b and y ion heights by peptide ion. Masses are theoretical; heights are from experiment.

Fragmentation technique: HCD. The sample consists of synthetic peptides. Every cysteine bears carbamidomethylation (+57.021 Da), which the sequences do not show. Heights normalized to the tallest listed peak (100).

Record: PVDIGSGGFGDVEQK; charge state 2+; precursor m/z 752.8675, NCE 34
147.113 5 y1
197.128 22 b2
275.171 10 y2
312.155 100 b3
404.214 9 y3
425.239 6 b4
482.261 3 b5
503.282 16 y4
618.309 3 y5
675.331 12 y6
822.399 5 y7
879.421 7 y8
936.442 13 y9
1002.453 5 b11
1023.474 12 y10
1080.496 38 y11
1193.580 10 y12
1308.607 17 y13
1407.675 3 y14

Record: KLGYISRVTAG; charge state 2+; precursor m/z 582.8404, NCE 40
147.076 2 y2
242.186 7 b2
248.124 1 y3
299.208 2 b3
409.748 2 b7^2+
462.271 1 b4
503.294 4 y5
590.326 17 y6
703.410 21 y7
866.473 13 y8
923.495 100 y9
1036.579 50 y10

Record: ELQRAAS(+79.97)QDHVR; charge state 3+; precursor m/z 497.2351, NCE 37
175.119 52 y1
206.127 37 y3^2+
243.134 3 b2
263.640 7 y4^2+
274.187 52 y2
327.670 2 y5^2+
411.246 100 y3
526.273 51 y4
598.331 5 b5
654.332 6 y5
669.368 7 b6

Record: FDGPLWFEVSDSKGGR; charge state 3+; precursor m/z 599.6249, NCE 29
175.119 2 y1
232.140 1 y2
252.648 12 y5^2+
263.103 33 b2
289.162 10 y3
310.162 2 y6^2+
320.124 10 b3
353.678 8 y7^2+
403.212 12 y8^2+
417.177 2 b4
417.257 2 y4
467.733 16 y9^2+
504.289 13 y5
530.261 4 b5
541.267 83 y10^2+
619.316 10 y6
634.307 93 y11^2+
690.849 27 y12^2+
706.348 38 y7
716.340 7 b6
739.375 30 y13^2+
767.886 100 y14^2+
805.416 23 y8
825.400 42 y15^2+
863.409 2 b7
934.459 30 y9
992.451 2 b8
1081.527 38 y10
1267.607 12 y11
1380.691 2 y12

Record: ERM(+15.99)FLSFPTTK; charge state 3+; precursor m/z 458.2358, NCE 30
147.113 19 y1
217.097 3 b3^2+
223.634 20 y4^2+
248.160 22 y2
286.151 2 b2
290.631 4 b4^2+
297.168 4 y5^2+
347.173 3 b5^2+
349.208 11 y3
390.689 3 b6^2+
433.186 17 b3
446.261 100 y4
580.255 61 b4
593.329 18 y5
680.361 67 y6
693.339 9 b5
780.371 15 b6
793.445 4 y7
927.439 3 b7